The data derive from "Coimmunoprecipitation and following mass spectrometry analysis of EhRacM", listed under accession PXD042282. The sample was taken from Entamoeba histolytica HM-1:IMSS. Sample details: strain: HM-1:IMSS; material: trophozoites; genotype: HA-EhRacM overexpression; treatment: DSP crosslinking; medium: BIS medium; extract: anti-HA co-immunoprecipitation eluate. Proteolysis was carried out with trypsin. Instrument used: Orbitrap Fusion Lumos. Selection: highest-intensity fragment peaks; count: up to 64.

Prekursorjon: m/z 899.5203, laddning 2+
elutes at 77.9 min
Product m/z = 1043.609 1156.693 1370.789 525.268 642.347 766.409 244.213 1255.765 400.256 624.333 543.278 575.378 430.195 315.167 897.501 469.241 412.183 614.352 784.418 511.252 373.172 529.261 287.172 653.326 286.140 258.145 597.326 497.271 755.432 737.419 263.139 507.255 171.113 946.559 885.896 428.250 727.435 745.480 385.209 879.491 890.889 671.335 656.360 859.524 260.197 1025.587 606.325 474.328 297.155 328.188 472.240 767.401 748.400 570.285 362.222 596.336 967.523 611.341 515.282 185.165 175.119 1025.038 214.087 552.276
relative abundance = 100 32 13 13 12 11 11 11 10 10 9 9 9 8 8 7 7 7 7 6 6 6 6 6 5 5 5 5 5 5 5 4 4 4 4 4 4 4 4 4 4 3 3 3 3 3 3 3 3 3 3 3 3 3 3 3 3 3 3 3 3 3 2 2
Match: LGSGLDVLPSNGITTIIK
Probability correct: 99%
Mods: none
Monoisotopic mass: 1797.0248 Da
Precursor mass error: +0.7 ppm
Protein: Chorein, putative (EHI_067970, C4LTZ3)
Residues: 2753-2770
Species: Entamoeba histolytica
Stretches of unproven order: L1-G2, G12-I13, T15-I16, I17-K18
Annotated peaks:
* 171.113 = b2
* 258.145 = b3
* 260.197 = y2
* 286.140 = GLD internal
* 287.172 = a4
* 297.155 = b4-H2O
* 315.167 = b4
* 328.188 = LDV internal
* 373.172 = SGLD internal
* 385.209 = GLDV internal
* 400.256 = a5
* 428.250 = b5
* 469.241 = PSNGI internal
* 474.328 = y4
* 515.282 = a6
* 525.268 = b6-H2O
* 543.278 = b6
* 570.285 = PSNGIT internal
* 575.378 = y5
* 614.352 = a7
* 624.333 = b7-H2O
* 642.347 = b7
* 727.435 = a8
* 737.419 = b8-H2O
* 745.480 = y7
* 755.432 = b8
* 859.524 = y8
* 946.559 = y9
* 1043.609 = y10
* 1156.693 = y11
* 1255.765 = y12
* 1370.789 = y13